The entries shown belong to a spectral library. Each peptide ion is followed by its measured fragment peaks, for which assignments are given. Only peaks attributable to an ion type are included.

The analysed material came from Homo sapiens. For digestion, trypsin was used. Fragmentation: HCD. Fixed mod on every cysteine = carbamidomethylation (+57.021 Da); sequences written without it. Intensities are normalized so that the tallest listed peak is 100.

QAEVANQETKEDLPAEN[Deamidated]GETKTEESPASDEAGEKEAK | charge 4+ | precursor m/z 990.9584
- 1677.733   28 "y16+"
- 1440.636   17 "b27-H2O++"
- 1439.664   28 "b13-NH3+"
- 1326.557   39 "b12-NH3+"
- 1318.624   38 "y13+"
- 1309.602   16 "y25++"
- 1253.070   100 "y24++"
- 1244.042   31 "y24-H2O++"
- 1231.580   95 "y12+"
- 1213.556   13 "y12-H2O+"
- 1211.549   15 "y34+++"
- 1205.535   12 "b34+++"
- 1204.511   33 "y23++"
- 1169.001   29 "y22++"
- 1160.501   17 "y22-NH3++"
- 1104.493   42 "y21++"
- 1063.495   43 "y10+"
- 1046.974   38 "y20++"
- 986.702   17 "parent-NH3++++"
- 976.467   22 "y9+"
- 958.443   13 "y9-H2O+"
- 954.428   17 "b9-NH3+"
- 861.421   37 "y8+"
- 835.716   41 "y24+++"
- 804.374   13 "b15-NH3++"
- 732.383   45 "y7+"
- 724.319   13 "y14++"
- 698.328   14 "y20+++"
- 672.308   12 "b12++"
- 663.302   62 "b12-H2O++"
- 661.344   35 "y6+"
- 616.293   44 "y12++"
- 482.217   14 "b5-NH3+"
- 475.287   32 "y4+"
- 413.169   33 "int(PAEN[Deamidated])"
- 411.186   59 "b4-NH3+"
- 410.206   28 "b4-H2O+"
- 403.148   12 "int(N[Deamidated]GET)"
- 347.194   15 "y3+"
- 329.180   19 "y3-H2O+"
- 329.145   66 "b3+"
- 312.119   46 "b3-NH3+"
- 311.136   34 "b3-H2O+"
- 298.141   49 "int(PAE)"
- 245.077   12 "int(ED)"
- 230.150   12 "int(TK)"
- 229.117   19 "int(EV)"
- 218.150   39 "y2+"
- 201.123   30 "y2-NH3+"
- 200.103   73 "b2+"
- 183.077   34 "b2-NH3+"
- 182.093   18 "b2-H2O+"
- 172.108   51 "a2+"
- 169.097   42 "int(PA)"
- 147.113   15 "y1+"
- 141.102   37 "int(PA-CO)"
- 129.102   96 "y1-H2O+"
- 102.056   31 "immonium E"
- 101.071   30 "a1+"
Probability: 0.99

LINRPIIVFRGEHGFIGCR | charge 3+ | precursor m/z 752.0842
- 1391.809   13 "b12-NH3+"
- 1032.460   37 "y9+"
- 1006.526   30 "y17-NH3++ isotope"
- 1006.019   22 "y17-NH3++"
- 919.612   16 "b8+"
- 891.612   14 "a8+"
- 879.466   74 "y15++"
- 875.496   14 "b15++"
- 870.963   11 "y15-NH3++"
- 846.398   39 "y7+"
- 820.542   22 "b7+"
- 801.966   11 "b14++"
- 746.414   31 "parent-NH3+++"
- 709.342   49 "y6+"
- 707.456   11 "b6+"
- 704.924   25 "b12++"
- 652.327   16 "y5+"
- 505.258   18 "y4+"
- 497.318   31 "b4+"
- 469.326   11 "a4+"
- 423.703   18 "y7++"
- 392.171   16 "y3+"
- 375.142   19 "y3-NH3+"
- 341.218   19 "b3+"
- 324.229   11 "int(PII)"
- 318.123   12 "y2-NH3+"
- 227.176   21 "b2+"
- 199.180   88 "a2+"
- 175.119   91 "y1+"
- 158.092   34 "y1-NH3+"
- 133.043   14 "immonium C(cam)"
- 120.081   96 "immonium F"
- 112.087   30 "immonium R-NH3"
- 110.072   100 "immonium H"
- 102.055   19 "immonium E"
Probability: 0.99